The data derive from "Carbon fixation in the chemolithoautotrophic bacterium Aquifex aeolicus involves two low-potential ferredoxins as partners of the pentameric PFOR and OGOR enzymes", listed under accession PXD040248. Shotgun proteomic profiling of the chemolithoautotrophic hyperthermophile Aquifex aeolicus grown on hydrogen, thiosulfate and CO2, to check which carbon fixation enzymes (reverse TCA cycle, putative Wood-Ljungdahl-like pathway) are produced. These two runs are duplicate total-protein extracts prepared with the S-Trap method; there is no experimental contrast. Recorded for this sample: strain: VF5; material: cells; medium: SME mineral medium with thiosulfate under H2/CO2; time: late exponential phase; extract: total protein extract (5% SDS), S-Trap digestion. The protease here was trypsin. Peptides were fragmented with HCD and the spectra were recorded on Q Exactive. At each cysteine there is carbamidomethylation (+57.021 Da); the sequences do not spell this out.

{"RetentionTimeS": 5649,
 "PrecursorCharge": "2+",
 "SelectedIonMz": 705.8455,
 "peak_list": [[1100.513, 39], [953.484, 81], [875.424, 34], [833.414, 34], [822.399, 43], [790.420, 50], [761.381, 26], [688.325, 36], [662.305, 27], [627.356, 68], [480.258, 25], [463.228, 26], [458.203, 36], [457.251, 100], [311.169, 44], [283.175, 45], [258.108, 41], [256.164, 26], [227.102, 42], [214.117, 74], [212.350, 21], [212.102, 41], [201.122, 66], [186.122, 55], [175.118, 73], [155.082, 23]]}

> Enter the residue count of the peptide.
Number of residues: 13.

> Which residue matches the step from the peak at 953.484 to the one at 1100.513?
gap=147.029; residue=methionine (M) with oxidation; residue mass=147.035

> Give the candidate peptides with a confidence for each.
PGGVM[Oxidation]YYGIPNAR
Assignment confidence: confident, 99%

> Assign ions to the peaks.
y1 175.118 | y4 457.251 | y6 627.356 | y7 790.420 | y8 953.484 | y9 1100.513 | b2 155.082 | b3 212.102 | b4 311.169 | b5 458.203 | a4 283.175 | internal GGV 214.117

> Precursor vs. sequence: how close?
theoretical_mz=705.8454; error=+0.2 ppm.

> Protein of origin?
Glutamate synthase small subunit gltD (gltD, O67845), residues 188 to 200.

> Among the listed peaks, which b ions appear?
b2, b3, b4 and b5.

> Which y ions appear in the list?
y1, y4, y6, y7, y8 and y9.